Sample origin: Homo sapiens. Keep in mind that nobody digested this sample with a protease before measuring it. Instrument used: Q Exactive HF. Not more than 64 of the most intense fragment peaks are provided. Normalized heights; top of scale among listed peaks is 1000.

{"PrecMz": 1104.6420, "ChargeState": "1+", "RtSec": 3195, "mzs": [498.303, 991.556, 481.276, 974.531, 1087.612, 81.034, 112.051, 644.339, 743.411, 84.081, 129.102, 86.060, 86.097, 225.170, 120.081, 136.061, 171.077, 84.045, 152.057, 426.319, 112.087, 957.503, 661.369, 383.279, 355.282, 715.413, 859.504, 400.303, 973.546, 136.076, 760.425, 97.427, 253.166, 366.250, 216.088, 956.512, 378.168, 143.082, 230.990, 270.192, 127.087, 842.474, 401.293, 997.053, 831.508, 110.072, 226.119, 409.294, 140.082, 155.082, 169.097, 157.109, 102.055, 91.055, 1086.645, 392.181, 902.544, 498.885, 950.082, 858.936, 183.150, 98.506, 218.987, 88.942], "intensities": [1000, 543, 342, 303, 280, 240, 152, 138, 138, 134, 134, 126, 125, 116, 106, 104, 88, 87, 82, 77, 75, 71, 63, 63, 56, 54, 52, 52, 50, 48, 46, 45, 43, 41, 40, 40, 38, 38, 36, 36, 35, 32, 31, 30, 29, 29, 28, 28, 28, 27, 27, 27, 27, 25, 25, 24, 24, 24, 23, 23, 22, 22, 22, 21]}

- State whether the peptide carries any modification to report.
  No, none.

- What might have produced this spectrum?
  1. RLLDYVVNI - very high, 99%

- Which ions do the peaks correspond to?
    86.097 imm L/I
  112.087 imm R-NH3
  136.076 imm Y
  270.192 b2
  355.282 a3
  378.168 internal-DYV
  383.279 b3
  392.181 internal-LDY
  481.276 b4-NH3
  498.303 b4
  644.339 b5-NH3
  661.369 b5
  743.411 b6-NH3
  831.508 a7
  842.474 b7-NH3
  859.504 b7
  956.512 b8-NH3
  973.546 b8
  1087.612 precursor-NH3

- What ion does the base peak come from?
  m/z: 498.303 | Ion: b4 | Description: the first 4 residues (RLLD), charge 1+

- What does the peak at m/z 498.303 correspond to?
  The peak at m/z 498.303 comes from b4, that is, the first 4 residues (RLLD), charge 1+.

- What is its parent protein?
  KN motif and ankyrin repeat domain-containing protein 2 (KANK2, Q63ZY3), residues 654 to 662.